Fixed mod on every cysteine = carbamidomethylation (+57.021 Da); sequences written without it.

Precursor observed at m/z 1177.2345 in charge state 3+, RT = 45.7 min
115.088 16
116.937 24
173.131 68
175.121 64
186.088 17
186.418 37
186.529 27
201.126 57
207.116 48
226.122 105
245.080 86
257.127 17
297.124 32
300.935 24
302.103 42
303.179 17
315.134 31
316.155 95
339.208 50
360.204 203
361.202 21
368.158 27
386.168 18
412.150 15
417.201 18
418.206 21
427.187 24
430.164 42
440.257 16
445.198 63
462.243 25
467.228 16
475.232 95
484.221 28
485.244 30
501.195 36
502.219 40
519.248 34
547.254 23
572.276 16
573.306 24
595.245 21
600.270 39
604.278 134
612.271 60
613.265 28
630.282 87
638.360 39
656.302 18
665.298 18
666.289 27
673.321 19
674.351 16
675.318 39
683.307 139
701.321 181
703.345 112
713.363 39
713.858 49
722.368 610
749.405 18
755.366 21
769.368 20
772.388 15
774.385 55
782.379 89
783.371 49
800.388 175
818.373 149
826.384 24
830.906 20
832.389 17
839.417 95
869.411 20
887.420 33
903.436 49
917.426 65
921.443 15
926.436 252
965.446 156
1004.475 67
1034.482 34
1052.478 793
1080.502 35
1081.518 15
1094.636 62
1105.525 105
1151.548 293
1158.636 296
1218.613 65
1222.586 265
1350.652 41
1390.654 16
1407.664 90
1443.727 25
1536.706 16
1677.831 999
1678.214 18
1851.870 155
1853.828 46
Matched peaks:
175.121 → y1 +R
303.179 → y2 +Q
360.204 → y3 +G
475.232 → y4 +D
604.278 → y5 +E
703.345 → y6 +V
818.373 → y7 +D
965.446 → y8 +F
1052.478 → y9 +S
1151.548 → y10 +V
1222.586 → y11 +A
1350.652 → y12 +Q
1407.664 → y13 +G
1536.706 → y14 +E
826.384 → y15(2+) +D
1851.870 → y17 +SL
926.436 → y17(2+)
903.436 → b8
1034.482 → y9-18
1390.654 → y13-17
917.426 → y17-18(2+)
1081.518 → b20-18(2+)
257.127 → int(GQA)
297.124 → int(EGQ-18)
302.103 → int(DEG)
315.134 → int(EGQ)
316.155 → int(SLD)
430.164 → int(DEGQ)
445.198 → int(SLDE)
Peptide call: DVFVHFSAIQSDGFKSLDEGQAVSFDVEDGQR
Probability correct: 99%
Lower-ranked matches: none in contention
Elemental formula: C155H229N41O54
Intensity explained: 41%
Bond coverage: 17 of 31
Neutral mass: 3528.682 Da
Stretches of unproven order: D1-A8, I9-K15, S16-L17

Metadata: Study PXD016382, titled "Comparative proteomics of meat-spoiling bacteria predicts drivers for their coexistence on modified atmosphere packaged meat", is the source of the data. Protein digestion was performed with trypsin. Acquisition: HCD on Q Exactive HF-X.